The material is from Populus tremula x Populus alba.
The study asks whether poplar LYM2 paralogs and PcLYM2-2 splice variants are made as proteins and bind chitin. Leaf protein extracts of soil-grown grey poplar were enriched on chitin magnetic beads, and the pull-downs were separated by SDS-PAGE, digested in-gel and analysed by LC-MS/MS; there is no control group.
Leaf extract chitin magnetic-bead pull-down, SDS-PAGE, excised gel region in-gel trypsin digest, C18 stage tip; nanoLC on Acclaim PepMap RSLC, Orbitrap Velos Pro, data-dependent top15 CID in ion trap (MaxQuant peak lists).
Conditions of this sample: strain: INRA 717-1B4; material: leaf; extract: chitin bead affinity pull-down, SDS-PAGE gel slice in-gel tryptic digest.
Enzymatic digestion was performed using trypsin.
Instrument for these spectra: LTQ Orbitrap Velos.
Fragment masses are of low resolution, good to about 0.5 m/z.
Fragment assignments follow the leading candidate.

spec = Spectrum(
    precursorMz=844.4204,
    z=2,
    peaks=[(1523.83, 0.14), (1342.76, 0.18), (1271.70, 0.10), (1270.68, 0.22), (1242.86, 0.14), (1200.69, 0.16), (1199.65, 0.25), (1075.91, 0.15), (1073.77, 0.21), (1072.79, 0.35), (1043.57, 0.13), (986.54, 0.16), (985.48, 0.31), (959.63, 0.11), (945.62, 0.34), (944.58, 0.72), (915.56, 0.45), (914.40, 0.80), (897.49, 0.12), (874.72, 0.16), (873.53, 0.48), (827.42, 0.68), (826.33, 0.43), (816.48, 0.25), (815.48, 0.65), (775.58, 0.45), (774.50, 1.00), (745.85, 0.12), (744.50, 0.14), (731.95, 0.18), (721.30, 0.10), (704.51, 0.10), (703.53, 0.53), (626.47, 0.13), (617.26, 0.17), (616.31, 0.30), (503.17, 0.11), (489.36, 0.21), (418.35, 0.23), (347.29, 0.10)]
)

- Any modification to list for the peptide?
  Yes, the peptide has cyclisation to pyroglutamate on the N-terminus and carbamidomethylation on C2.

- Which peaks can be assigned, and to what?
  347.29 (y_3), 418.35 (y_4), 489.36 (y_5), 703.53 (y_7), 774.50 (y_8), 873.53 (y_9), 944.58 (y_10), 1072.79 (y_11), 1242.86 (y_13), 503.17 (b_5), 616.31 (b_6), 744.50 (b_7), 815.48 (b_8), 914.40 (b_9), 985.48 (b_10), 1199.65 (b_12), 1270.68 (b_13), 897.49 (b_9-NH3), 1523.83 (b_16-H2O), 704.51 (y_7 isotope), 775.58 (y_8 isotope), 816.48 (b_8 isotope), 874.72 (y_9 isotope), 915.56 (b_9 isotope), 945.62 (y_10 isotope), 986.54 (b_10 isotope), 1073.77 (y_11 isotope), 1200.69 (b_12 isotope), 1271.70 (b_13 isotope)

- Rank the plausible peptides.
  [Gln->pyro-Glu]-QC[Carbamidomethyl]SSGLQAVADVAASIK
Reliability: 0.99
Other possibilities: none in contention

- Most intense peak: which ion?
  The m/z 774.50 peak is y_8, meaning the last 8 residues (ADVAASIK), charge 1+.

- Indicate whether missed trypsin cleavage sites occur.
  None present.

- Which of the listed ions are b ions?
  b5, b6, b7, b8, b9, b10, b12 and b13.